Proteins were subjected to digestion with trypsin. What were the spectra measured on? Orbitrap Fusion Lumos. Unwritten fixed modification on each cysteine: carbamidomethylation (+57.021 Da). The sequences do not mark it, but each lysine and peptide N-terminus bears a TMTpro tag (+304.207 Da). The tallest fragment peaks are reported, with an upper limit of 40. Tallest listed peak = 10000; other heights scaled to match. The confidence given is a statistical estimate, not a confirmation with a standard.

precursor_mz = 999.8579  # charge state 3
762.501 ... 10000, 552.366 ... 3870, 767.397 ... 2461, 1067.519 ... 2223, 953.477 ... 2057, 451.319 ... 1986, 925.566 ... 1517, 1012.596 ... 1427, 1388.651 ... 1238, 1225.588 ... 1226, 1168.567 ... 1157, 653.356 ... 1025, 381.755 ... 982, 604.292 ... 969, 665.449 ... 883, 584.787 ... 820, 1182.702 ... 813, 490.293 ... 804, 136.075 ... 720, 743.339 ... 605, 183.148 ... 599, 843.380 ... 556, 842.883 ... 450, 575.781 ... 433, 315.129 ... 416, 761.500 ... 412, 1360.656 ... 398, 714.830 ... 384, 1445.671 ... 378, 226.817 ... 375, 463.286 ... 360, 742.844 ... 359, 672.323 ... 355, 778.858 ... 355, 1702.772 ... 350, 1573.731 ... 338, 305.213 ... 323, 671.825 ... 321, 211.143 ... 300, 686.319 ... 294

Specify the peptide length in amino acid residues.
Residues: 22.

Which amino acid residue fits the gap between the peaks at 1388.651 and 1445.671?
The match is glycine (G): gap 57.020, residue mass 57.021.

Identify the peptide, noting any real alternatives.
1. GQYNWNTGYGGAELGLSYPITK: 0.99

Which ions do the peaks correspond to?
imm(Y): 136.075
int. PI-CO: 183.148
int. PI: 211.143
whole tag: 305.213
int. GGAE: 315.129
y4++: 381.755
y1+: 451.319
y5++: 463.286
b2+: 490.293
y2+: 552.366
b3+: 653.356
y3+: 665.449
y4+: 762.501
b4+: 767.397
y5+: 925.566
b5+: 953.477
y6+: 1012.596
b6+: 1067.519
b7+: 1168.567
y8+: 1182.702
b8+: 1225.588
a9+: 1360.656
b9+: 1388.651
b10+: 1445.671
b12+: 1573.731
b13+: 1702.772

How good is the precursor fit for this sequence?
Computed m/z 999.8582, giving -0.3 ppm error.